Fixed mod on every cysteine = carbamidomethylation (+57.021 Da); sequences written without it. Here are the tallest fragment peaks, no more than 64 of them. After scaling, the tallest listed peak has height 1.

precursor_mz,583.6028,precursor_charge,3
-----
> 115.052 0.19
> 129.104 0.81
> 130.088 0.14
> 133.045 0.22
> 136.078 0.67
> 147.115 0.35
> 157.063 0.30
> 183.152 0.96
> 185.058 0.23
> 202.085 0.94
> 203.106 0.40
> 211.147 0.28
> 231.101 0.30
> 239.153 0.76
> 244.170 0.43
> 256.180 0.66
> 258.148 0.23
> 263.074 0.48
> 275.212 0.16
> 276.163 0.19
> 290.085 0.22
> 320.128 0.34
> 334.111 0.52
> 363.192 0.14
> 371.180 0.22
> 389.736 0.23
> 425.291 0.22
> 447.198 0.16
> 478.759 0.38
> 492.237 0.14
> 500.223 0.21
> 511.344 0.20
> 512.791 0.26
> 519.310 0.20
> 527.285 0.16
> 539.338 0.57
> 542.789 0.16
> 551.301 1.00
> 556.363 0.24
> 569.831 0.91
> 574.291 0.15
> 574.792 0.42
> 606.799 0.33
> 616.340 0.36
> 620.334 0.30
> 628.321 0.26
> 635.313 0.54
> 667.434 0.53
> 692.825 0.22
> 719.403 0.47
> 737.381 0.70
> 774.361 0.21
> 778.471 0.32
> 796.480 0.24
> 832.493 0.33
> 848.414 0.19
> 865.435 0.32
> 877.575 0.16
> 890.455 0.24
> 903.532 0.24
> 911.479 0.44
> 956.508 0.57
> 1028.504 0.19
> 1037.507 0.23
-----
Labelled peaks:
147.115,y1
244.170,y2
737.381,y7
865.435,y8
1028.504,y9
606.799,y11++
635.313,y12++
692.825,y13++
774.361,y14++
202.085,b2
129.104,y1-H2O
130.088,y1-NH3
848.414,y8-NH3
185.058,b2-NH3
136.078,imm Y
Candidate sequences: {"SNYDGPSYQGGQNHPK": 0.99}
PTMs: none | Calculated mass: 1747.7550 Da | Precursor error: +18.0 ppm | Intensity explained: 27% | Cleavages seen: 9 of 15 | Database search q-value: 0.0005 | Precursor neutral mass: 1747.787 Da

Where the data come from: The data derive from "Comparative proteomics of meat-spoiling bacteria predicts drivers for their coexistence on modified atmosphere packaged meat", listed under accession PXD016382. Conditions of this sample: material: bacterial cells; medium: meat simulation medium; time: exponential growth phase. Digest: trypsin. Spectra from Q Exactive HF-X, fragmentation method HCD.